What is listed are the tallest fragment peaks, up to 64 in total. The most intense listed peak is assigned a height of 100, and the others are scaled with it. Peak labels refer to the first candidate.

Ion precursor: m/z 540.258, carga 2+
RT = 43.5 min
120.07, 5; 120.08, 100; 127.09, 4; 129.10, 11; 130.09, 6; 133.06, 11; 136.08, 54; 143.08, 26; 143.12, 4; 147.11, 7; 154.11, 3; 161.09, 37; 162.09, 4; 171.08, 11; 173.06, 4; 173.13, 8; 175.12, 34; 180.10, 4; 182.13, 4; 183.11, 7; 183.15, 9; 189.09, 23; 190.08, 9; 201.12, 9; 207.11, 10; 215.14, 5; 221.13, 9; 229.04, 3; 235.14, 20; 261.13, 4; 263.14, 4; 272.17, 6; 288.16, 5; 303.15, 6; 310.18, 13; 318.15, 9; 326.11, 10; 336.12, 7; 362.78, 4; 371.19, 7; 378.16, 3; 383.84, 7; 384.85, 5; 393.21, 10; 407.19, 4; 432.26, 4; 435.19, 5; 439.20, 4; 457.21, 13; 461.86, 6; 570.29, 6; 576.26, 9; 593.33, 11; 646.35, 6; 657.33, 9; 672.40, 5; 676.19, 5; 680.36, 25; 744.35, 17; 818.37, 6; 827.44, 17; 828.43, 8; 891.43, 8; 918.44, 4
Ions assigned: 147.11 is y1, 310.18 is y2, 457.21 is y3, 570.29 is y4, 657.33 is y5, 744.35 is y6, 891.43 is y7, 189.09 is b2, 129.10 is y1-H2O, 130.09 is y1-NH3, 393.21 is y3-CH4SO, 439.20 is y3-H2O, 593.33 is y5-CH4SO, 680.36 is y6-CH4SO, 171.08 is b2-H2O, 318.15 is b3-H2O, 161.09 is a2, 173.13 is int SI-CO, 183.11 is int SI-H2O, 201.12 is int SI, 261.13 is int IM(ox), 288.16 is int SSI, 435.19 is int SSIM(ox), 120.08 is imm. F, 136.08 is imm. Y
Match: STFSSIM(ox)YK
Certainty: 99%
Other candidates: none close
Modified residues: oxidation on M7 | Elemental formula: C48H74N10O16S | Calculated mass: 1078.5005 Da | Share of listed intensity explained: 58% | Bond coverage: 7 of 8 | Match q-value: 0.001 | From protein: ubiquitinyl hydrolase 1 (PTSG_07883, F2UGL5) | Precursor neutral mass: 1078.501 Da

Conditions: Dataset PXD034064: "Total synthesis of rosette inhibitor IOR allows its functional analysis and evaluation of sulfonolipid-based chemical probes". The proteins were cleaved with trypsin.